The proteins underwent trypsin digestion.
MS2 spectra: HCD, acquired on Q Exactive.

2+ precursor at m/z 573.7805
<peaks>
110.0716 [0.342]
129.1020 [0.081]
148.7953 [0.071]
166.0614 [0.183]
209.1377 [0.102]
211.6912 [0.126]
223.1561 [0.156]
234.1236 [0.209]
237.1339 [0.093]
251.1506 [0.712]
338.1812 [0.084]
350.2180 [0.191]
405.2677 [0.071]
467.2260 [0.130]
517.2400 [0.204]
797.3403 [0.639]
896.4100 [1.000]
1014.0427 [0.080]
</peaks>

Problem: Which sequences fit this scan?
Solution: LHVGSADEYR
Match probability: 99%

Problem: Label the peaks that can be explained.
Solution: 338.1812 is y2 +YR; 467.2260 is y3 +E; 797.3403 is y7; 896.4100 is y8 +V; 517.2400 is y9++ +H; 251.1506 is b2 +LH; 350.2180 is b3 +V; 223.1561 is a2; 209.1377 is internal HV-CO; 237.1339 is internal HV; 110.0716 is H immonium

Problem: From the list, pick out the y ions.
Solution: y2, y3, y7, y8 and y9.

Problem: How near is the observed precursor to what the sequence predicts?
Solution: Against the calculated m/z of 573.7805, the error is -0.1 ppm.